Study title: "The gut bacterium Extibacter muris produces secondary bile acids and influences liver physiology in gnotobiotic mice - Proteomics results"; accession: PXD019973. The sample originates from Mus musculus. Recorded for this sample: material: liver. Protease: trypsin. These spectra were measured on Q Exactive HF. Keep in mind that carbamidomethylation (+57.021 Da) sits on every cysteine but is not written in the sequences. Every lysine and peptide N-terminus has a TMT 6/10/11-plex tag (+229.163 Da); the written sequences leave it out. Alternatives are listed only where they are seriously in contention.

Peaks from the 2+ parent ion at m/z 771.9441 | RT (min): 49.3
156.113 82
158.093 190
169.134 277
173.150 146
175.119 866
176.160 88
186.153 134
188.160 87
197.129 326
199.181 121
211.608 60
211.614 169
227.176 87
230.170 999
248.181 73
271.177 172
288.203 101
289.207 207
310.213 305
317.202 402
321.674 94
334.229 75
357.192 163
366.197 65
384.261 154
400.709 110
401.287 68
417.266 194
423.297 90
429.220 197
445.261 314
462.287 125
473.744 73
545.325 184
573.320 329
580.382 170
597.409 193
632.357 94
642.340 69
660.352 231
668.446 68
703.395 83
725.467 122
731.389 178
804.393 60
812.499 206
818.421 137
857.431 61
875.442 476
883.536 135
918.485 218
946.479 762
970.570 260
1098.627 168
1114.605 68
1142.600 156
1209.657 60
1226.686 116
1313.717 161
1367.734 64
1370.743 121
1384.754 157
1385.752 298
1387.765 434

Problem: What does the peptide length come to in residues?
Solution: Residue count: 13.

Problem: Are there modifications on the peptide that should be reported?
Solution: Modifications to report: none.

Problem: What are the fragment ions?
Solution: y1-NH3+ (158.09), internal-PV-CO (169.13), y1+ (175.12), internal-PV (197.13), internal-LL-CO (199.18), internal-LL (227.18), cleaved tag (230.17), y2-NH3+ (271.18), y2+ (288.20), a1+ (289.21), internal-PVL (310.21), b1+ (317.20), y3-NH3+ (384.26), y3+ (401.29), a2+ (417.27), internal-PVLL (423.30), b2+ (445.26), a3+ (545.33), b3+ (573.32), y5-NH3+ (580.38), y5+ (597.41), a4+ (632.36), b4-H2O+ (642.34), b4+ (660.35), y6+ (668.45), a5+ (703.40), y7+ (725.47), b5+ (731.39), y8+ (812.50), b6+ (818.42), b7-H2O+ (857.43), b7+ (875.44), y9+ (883.54), a8+ (918.49), b8+ (946.48), y10+ (970.57), y11+ (1098.63), a10+ (1114.61), b10+ (1142.60), y12-NH3+ (1209.66), y12+ (1226.69)

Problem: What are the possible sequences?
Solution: SQQSASGAPVLLR - 0.99

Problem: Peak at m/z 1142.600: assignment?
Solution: The identity of the m/z 1142.600 peak is b10+: the first 10 residues (SQQSASGAPV), charge 1+.

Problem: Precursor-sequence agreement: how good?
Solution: From the calculated m/z, 771.9437, an error of +0.5 ppm follows.

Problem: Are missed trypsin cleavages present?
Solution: There are none.

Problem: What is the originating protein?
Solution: Persulfide dioxygenase ETHE1, mitochondrial (Ethe1, Q9DCM0), residues 14 to 26.